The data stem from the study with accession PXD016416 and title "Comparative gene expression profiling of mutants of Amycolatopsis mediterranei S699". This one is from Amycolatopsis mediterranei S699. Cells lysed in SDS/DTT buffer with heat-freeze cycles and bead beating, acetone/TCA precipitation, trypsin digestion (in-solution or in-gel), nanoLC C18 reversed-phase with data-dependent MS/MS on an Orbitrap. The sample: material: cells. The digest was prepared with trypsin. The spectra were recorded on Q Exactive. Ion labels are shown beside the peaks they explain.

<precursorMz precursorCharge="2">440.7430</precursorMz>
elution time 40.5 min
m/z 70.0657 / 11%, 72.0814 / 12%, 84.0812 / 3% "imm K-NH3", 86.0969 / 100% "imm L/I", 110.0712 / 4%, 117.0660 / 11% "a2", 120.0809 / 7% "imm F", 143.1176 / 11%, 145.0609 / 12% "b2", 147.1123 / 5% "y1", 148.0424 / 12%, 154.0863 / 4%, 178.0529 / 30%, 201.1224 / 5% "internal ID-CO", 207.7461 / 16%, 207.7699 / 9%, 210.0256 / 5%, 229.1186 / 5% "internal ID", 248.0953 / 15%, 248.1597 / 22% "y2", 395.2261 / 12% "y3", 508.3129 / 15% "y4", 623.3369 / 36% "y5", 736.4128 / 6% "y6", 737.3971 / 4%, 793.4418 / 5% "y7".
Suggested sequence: SGIDLFTK (confident, 99%)
Mods: none; Molecular formula: C40H65N9O13; Error: +1.4 ppm; Intensity explained: 65%; Cleavages seen: 7 of 7; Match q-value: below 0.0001